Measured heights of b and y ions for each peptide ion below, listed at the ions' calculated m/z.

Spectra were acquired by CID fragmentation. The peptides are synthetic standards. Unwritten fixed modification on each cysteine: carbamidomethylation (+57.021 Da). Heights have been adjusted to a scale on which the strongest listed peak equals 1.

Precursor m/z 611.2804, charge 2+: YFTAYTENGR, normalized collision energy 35
175.119|0.016 y1
232.140|0.013 y2
311.139|0.269 b2
346.183|0.103 y3
370.172|0.014 y6^2
405.691|0.001 y7^2
412.187|0.182 b3
456.215|0.107 y8^2
475.226|0.174 y4
483.224|0.119 b4
529.749|0.035 y9^2
576.274|0.490 y5
646.287|0.176 b5
739.337|0.609 y6
747.335|0.067 b6
810.374|0.331 y7
876.377|0.039 b7
911.422|1.000 y8
990.420|0.016 b8
1047.442|0.034 b9
1058.490|0.021 y9

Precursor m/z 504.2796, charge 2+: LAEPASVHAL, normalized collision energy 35
185.128|0.277 b2
203.139|0.010 y2
299.171|0.033 y6^2
314.171|0.328 b3
340.198|0.128 y3
347.698|0.105 y7^2
403.214|0.121 b8^2
411.224|0.008 b4
412.219|0.227 y8^2
439.266|0.140 y4
482.261|0.038 b5
526.298|0.105 y5
569.293|0.018 b6
597.336|0.044 y6
668.361|0.031 b7
694.388|1.000 y7
805.420|0.046 b8
823.431|0.194 y8
876.457|0.004 b9
894.468|0.035 y9

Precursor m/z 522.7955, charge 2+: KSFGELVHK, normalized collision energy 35
147.113|0.004 y1
216.134|0.058 b2
275.137|0.005 b5^2
284.172|0.111 y2
313.187|0.002 y5^2
331.679|0.001 b6^2
341.698|0.014 y6^2
363.203|0.031 b3
381.213|0.005 b7^2
383.240|0.048 y3
415.232|0.033 y7^2
420.224|0.029 b4
449.743|0.343 b8^2
458.748|0.563 y8^2
496.324|0.166 y4
549.267|0.063 b5
625.367|0.030 y5
662.351|0.043 b6
682.388|0.165 y6
761.419|0.331 b7
829.457|0.320 y7
898.478|0.644 b8
916.489|1.000 y8

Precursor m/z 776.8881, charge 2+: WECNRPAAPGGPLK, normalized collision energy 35
260.197|0.007 y2
316.129|0.023 b2
320.195|0.003 y7^2
357.250|0.076 y3
404.240|0.009 y9^2
414.271|0.099 y4
457.701|0.003 b7^2
471.293|0.058 y5
476.160|0.021 b3
482.290|0.006 y10^2
493.219|0.032 b8^2
539.312|0.018 y11^2
541.745|0.009 b9^2
568.345|0.800 y6
570.256|0.013 b10^2
590.203|0.041 b4
619.327|0.542 y12^2
639.382|0.137 y7
647.293|0.077 b12^2
683.848|0.123 y13^2
703.835|0.158 b13^2
710.420|0.024 y8
746.304|0.306 b5
807.472|0.285 y9
843.357|0.009 b6
914.394|0.156 b7
963.573|0.051 y10
985.431|1.000 b8
1077.616|0.054 y11
1082.484|0.034 b9
1139.505|0.101 b10
1196.527|0.231 b11
1237.647|0.083 y12
1293.579|0.004 b12
1366.690|0.009 y13
1406.663|0.114 b13

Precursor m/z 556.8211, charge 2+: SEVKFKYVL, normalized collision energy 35
217.082|0.460 b2
231.170|0.095 y2
296.160|0.013 b5^2
316.150|0.130 b3
335.202|0.002 y5^2
360.208|0.013 b6^2
394.234|0.042 y3
399.250|0.053 y6^2
441.740|0.123 b7^2
444.245|0.096 b4
448.784|1.000 y7^2
491.274|0.852 b8^2
513.305|0.043 y8^2
522.329|0.097 y4
591.314|0.097 b5
669.397|0.350 y5
719.409|0.180 b6
797.492|0.266 y6
882.472|0.169 b7
896.560|0.200 y7
981.540|0.092 b8
1025.603|0.002 y8

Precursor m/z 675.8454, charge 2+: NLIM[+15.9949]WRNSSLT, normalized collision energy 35
228.134|0.074 b2
233.150|0.051 y2
320.182|0.030 y3
339.182|0.004 y6^2
341.218|0.202 b3
407.214|0.021 y4
432.222|0.006 y7^2
472.742|0.020 b7^2
488.254|0.161 b4
505.740|0.011 y8^2
516.258|0.085 b8^2
521.257|0.042 y5
559.774|0.417 b9^2
562.282|0.291 y9^2
616.316|1.000 b10^2
618.824|0.061 y10^2
674.333|0.001 b5
830.434|0.112 b6
863.437|0.268 y7
944.477|0.090 b7
1010.472|0.528 y8
1031.509|0.136 b8
1118.541|0.270 b9
1123.556|0.282 y9
1231.625|0.018 b10
1236.641|0.002 y10

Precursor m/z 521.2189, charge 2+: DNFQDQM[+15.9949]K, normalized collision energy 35
147.113|0.005 y1
230.077|0.680 b2
269.121|0.014 y4^2
294.148|0.230 y2
333.150|0.020 y5^2
377.146|0.380 b3
406.684|0.617 y6^2
422.207|0.292 y3
463.705|0.234 y7^2
505.204|0.321 b4
537.234|0.918 y4
620.231|0.258 b5
665.292|0.909 y5
748.290|0.055 b6
812.361|1.000 y6
895.325|0.145 b7

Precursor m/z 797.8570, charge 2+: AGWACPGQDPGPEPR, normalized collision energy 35
272.172|0.050 y2
315.145|0.046 b3
384.188|0.014 y7^2
386.182|0.092 b4
401.214|0.005 y3
448.217|0.001 y8^2
498.267|0.029 y4
525.254|0.195 y10^2
546.213|0.307 b5
555.289|0.017 y5
605.269|0.194 y11^2
640.788|0.078 y12^2
643.266|0.015 b6
652.341|0.793 y6
700.287|0.027 b7
733.828|0.182 y13^2
762.338|0.018 y14^2
767.368|0.157 y7
828.346|0.089 b8
895.427|0.020 y8
943.373|0.454 b9
952.448|0.045 y9
1040.425|0.008 b10
1049.501|1.000 y10
1097.447|0.022 b11
1194.500|0.001 b12
1209.532|0.203 y11
1280.569|0.044 y12
1323.542|0.074 b13
1420.595|0.007 b14
1466.648|0.006 y13